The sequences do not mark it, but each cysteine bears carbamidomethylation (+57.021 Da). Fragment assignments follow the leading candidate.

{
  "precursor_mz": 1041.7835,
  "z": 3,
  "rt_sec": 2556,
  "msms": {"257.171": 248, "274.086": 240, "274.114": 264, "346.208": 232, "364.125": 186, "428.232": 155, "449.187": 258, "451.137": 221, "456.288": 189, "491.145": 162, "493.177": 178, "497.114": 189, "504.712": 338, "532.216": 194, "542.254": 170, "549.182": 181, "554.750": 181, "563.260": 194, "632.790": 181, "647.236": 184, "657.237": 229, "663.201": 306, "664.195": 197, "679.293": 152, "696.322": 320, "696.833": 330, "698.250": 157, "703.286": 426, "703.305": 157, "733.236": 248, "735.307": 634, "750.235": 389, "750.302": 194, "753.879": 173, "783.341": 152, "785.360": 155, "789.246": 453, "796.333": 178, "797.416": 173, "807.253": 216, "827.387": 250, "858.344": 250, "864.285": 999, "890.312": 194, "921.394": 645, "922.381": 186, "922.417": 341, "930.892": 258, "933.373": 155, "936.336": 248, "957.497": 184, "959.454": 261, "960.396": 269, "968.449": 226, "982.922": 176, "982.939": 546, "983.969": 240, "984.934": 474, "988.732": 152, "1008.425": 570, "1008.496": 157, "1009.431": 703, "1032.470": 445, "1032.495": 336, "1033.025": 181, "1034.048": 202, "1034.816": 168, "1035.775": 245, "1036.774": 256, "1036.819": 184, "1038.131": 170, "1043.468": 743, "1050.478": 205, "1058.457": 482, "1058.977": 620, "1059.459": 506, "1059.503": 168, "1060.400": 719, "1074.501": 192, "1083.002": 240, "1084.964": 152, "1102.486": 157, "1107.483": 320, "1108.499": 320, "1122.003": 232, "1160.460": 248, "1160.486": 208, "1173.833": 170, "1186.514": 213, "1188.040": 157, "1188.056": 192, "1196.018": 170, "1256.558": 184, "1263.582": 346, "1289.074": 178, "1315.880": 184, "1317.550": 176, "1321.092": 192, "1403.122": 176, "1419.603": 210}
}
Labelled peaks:
346.208: y3
504.712: y9^2
563.260: y5
663.201: b6
696.322: y13^2
735.307: y7
750.235: b7
789.246: b8-18
807.253: b8
864.285: b9
921.394: y8
982.939: y18^2
1008.425: y9
1009.431: y9 13C
1032.470: y19^2
1035.775: parent-18^3
1060.400: b11
1107.483: y10
1122.003: y21-17^2
1263.582: y12
Best match: DSCQGDSGGPVVCN[Deamidated]GQLQGVVSWGDGCAQK [80%]; alternatively DSCQGDSGGPVVCNGQ[Deamidated]LQGVVSWGDGCAQK [5%]
The site of the modification is ambiguous.
Observed mass: 3122.329 Da

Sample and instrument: The study's record names Homo sapiens and Sus scrofa domesticus. For digestion, trypsin was used. The spectra were recorded on Bruker Daltonics timsTOF series.